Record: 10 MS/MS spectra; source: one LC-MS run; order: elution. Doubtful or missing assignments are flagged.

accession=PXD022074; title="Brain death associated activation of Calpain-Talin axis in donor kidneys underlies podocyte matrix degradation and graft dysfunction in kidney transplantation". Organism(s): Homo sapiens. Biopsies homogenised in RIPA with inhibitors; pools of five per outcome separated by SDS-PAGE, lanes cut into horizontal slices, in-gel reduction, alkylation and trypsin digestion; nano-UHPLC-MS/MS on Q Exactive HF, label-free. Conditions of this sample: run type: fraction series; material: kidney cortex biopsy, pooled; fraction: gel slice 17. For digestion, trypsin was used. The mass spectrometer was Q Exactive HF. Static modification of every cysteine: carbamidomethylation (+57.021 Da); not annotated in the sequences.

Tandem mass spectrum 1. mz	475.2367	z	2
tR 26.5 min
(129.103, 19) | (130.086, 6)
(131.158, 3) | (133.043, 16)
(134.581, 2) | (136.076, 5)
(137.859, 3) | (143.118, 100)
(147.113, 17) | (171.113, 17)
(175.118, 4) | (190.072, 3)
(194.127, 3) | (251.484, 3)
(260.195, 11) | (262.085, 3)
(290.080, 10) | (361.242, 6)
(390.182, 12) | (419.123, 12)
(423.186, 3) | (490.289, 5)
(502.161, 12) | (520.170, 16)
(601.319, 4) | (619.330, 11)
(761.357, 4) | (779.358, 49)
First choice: AVCEETLK [0.99]
Fragment annotation: y1-H2O 129.10 | y1-NH3 130.09 | immonium C(cam) 133.04 | a2 143.12 | y1 147.11 | b2 171.11 | y2 260.20 | CE-CO internal 262.09 | CE internal 290.08 | y3 361.24 | y6^2+ 390.18 | CEE internal 419.12 | y4 490.29 | CEET internal 520.17 | y5-H2O 601.32 | y5 619.33 | y6-H2O 761.36 | y6 779.36

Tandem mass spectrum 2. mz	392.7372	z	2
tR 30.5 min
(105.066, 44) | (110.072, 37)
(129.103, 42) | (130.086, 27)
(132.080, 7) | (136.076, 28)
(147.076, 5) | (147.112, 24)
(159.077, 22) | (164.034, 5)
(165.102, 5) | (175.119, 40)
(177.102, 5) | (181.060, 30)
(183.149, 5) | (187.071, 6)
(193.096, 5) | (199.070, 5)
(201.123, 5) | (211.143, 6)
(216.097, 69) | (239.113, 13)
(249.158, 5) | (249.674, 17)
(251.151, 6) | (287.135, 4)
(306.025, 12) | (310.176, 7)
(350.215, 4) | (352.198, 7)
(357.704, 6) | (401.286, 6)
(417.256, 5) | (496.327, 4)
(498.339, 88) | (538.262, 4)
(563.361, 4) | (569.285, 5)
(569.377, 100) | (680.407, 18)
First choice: SQAPLLR [0.95]
Fragment annotation: y1 175.12 | PL-CO internal 183.15 | b2-NH3 199.07 | PL internal 211.14 | b2 216.10 | y4^2+ 249.67 | b3 287.14 | y3 401.29 | y4 498.34 | y5 569.38 | y6-NH3 680.41

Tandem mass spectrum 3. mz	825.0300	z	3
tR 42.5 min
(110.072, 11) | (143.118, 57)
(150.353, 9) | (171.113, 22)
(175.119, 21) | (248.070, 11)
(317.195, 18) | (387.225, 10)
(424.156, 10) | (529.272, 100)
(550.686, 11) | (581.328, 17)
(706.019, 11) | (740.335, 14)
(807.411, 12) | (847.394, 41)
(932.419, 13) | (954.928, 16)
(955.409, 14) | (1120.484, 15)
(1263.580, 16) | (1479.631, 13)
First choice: GISCM[Oxidation]NTTLSESPFKCDPDAAR [0.90]
Fragment annotation: a2 143.12 | b2 171.11 | y1 175.12 | SC internal 248.07 | y3 317.20 | y5 529.27 | y13^2+ 740.34 | y15^2+ 847.39 | y8 932.42 | y17^2+ 954.93 | y11 1263.58 | y13 1479.63

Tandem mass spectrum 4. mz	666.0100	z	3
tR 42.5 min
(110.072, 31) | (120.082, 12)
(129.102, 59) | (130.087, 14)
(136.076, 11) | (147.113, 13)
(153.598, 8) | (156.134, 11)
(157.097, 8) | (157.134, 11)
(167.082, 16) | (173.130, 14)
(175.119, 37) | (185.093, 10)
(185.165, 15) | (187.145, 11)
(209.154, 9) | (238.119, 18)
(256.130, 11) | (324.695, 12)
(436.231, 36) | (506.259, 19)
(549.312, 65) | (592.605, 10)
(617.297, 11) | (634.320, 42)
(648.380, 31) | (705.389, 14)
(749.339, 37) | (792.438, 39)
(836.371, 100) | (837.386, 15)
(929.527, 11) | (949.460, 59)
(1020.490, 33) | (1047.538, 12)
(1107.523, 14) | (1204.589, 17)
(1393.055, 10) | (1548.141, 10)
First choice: HANLLVGSPSALSDQTTER [0.99]
Fragment annotation: immonium H 110.07 | VG-CO internal 129.10 | VG internal 157.10 | SP-H2O internal 167.08 | y1 175.12 | SP internal 185.09 | PSA-H2O internal 238.12 | PSA internal 256.13 | b6^2+ 324.70 | b4 436.23 | y4 506.26 | b5 549.31 | y5-NH3 617.30 | y5 634.32 | b6 648.38 | y6 749.34 | b8 792.44 | y7 836.37 | y8 949.46 | y9 1020.49 | b11 1047.54 | y10 1107.52 | y11 1204.59

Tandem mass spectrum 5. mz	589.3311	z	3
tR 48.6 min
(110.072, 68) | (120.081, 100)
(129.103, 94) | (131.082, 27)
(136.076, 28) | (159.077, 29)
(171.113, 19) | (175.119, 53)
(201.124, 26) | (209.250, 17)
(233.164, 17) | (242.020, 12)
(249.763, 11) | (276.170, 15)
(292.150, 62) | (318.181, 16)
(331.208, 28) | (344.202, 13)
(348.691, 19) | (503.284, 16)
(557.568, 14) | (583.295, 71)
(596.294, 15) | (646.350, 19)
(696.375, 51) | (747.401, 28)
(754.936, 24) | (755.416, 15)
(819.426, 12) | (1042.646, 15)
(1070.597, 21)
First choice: EQGLRPYLLIHDGVR [0.90]
Fragment annotation: immonium H 110.07 | immonium Y 136.08 | GL internal 171.11 | y1 175.12 | y5^2+ 292.15 | y3 331.21 | y6^2+ 348.69 | y5 583.30 | y6 696.38 | y13^2+ 754.94 | b9 1070.60

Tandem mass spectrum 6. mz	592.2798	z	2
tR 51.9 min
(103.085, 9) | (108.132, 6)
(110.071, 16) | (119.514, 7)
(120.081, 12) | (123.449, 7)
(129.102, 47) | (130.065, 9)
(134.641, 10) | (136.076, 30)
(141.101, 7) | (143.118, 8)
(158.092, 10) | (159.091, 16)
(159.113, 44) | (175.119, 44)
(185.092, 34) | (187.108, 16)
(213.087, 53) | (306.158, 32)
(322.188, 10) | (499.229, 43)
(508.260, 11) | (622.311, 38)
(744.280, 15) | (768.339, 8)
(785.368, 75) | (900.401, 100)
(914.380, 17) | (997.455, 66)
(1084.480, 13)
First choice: VSPDYNWFR [0.99]
Fragment annotation: immonium F 120.08 | immonium Y 136.08 | y1-NH3 158.09 | immonium W 159.09 | a2 159.11 | y1 175.12 | SP internal 185.09 | b2 187.11 | PD internal 213.09 | y2 322.19 | y7^2+ 499.23 | y3 508.26 | y4 622.31 | y5-NH3 768.34 | y5 785.37 | y6 900.40 | y7 997.46 | y8 1084.48

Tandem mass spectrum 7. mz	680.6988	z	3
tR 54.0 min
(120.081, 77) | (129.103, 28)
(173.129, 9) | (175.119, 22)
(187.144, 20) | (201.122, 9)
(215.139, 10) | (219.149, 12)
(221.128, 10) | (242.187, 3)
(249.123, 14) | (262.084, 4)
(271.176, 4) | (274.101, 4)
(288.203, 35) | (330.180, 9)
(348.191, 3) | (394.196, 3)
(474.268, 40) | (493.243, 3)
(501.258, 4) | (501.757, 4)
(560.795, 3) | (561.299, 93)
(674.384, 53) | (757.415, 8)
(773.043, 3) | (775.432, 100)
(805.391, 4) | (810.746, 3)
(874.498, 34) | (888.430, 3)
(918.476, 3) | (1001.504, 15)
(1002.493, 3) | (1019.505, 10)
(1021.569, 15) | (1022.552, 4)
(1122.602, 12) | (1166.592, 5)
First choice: IKNM[Oxidation]NSTLTFVTLSGELR [0.98]
Fragment annotation: immonium F 120.08 | VT-CO internal 173.13 | y1 175.12 | TL-CO internal 187.14 | VT internal 201.12 | TL internal 215.14 | TF-CO internal 221.13 | b2 242.19 | TF internal 249.12 | NM[Oxidation] internal 262.08 | y2-NH3 271.18 | SGE internal 274.10 | y2 288.20 | TFV-H2O internal 330.18 | TFV internal 348.19 | b7-H2O^2+ 394.20 | y4 474.27 | b9-H2O^2+ 501.26 | b9-H2O^2+ iso1 501.76 | y5 561.30 | y6 674.38 | y7-H2O 757.42 | y7 775.43 | b7 805.39 | y8 874.50 | b8 918.48 | b9-H2O 1001.50 | b9-NH3 1002.49 | y9 1021.57 | b10 1166.59

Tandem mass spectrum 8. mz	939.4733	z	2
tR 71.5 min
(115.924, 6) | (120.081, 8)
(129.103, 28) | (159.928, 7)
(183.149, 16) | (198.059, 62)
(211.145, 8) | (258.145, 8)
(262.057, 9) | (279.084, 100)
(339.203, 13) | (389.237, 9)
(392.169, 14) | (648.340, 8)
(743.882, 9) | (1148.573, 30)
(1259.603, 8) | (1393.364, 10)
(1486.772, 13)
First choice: MM[Oxidation]LPLQGAQMLQMLEK [0.60]; or M[Oxidation]MLPLQGAQMLQMLEK [0.30]
The doubt is over which residue is modified.
Fragment annotation for the leading candidate: y1-H2O 129.10 | LP-CO internal 183.15 | LP internal 211.15 | y2-H2O 258.15 | b2 279.08 | PLQ internal 339.20 | y3 389.24 | b3 392.17 | y5 648.34 | y13^2+ 743.88 | y10 1148.57 | y11-NH3 1259.60 | y13 1486.77

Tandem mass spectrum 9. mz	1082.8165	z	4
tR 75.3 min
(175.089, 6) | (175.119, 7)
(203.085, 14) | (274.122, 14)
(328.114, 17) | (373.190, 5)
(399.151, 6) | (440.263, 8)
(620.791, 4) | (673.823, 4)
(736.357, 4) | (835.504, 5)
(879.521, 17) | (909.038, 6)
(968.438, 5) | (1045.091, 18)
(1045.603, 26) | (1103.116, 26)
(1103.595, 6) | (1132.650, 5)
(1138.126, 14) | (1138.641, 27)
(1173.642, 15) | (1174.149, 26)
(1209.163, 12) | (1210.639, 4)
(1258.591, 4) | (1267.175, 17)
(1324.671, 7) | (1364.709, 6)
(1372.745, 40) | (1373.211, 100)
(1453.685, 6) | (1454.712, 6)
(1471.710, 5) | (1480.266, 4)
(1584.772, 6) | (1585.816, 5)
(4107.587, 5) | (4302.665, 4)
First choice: AMAVLTDHPYASLTLPDDAAADCLFLRPGLPGVPPFLLHR [0.90]
Fragment annotation: a2 175.09 | y1 175.12 | b2 203.09 | b3 274.12 | PDD internal 328.11 | b4 373.19 | PDDA internal 399.15 | y7^2+ 440.26 | b14^2+ 736.36 | y7 879.52 | y18^2+ 1045.09 | y10 1132.65 | y20^2+ 1138.13 | y21^2+ 1173.64 | y21^2+ iso1 1174.15 | y22^2+ 1209.16 | y25^2+ 1372.75 | b14-H2O 1453.69 | b14 1471.71

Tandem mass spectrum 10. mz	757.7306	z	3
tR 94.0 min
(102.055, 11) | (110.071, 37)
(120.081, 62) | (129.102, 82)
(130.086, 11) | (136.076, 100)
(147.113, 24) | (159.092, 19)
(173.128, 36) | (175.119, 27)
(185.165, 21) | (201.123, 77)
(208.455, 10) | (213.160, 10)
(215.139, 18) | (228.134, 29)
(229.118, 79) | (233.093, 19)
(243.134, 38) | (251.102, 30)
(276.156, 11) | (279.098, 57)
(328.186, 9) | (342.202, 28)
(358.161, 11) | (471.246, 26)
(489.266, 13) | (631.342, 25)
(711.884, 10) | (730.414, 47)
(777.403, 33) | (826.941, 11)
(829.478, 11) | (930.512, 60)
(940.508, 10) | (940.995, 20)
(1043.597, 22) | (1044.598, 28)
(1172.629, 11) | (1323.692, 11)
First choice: YDLGGLVMVKDNHVVAAGGVEK [0.99]
Fragment annotation: immonium E 102.06 | immonium H 110.07 | y1-H2O 129.10 | y1-NH3 130.09 | immonium Y 136.08 | y1 147.11 | LGG internal 228.13 | a2 251.10 | y2 276.16 | b2 279.10 | y5 489.27 | y7 631.34 | y14^2+ 711.88 | y8 730.41 | y15^2+ 777.40 | y16^2+ 826.94 | y9 829.48 | y19^2+ 940.51 | y13 1323.69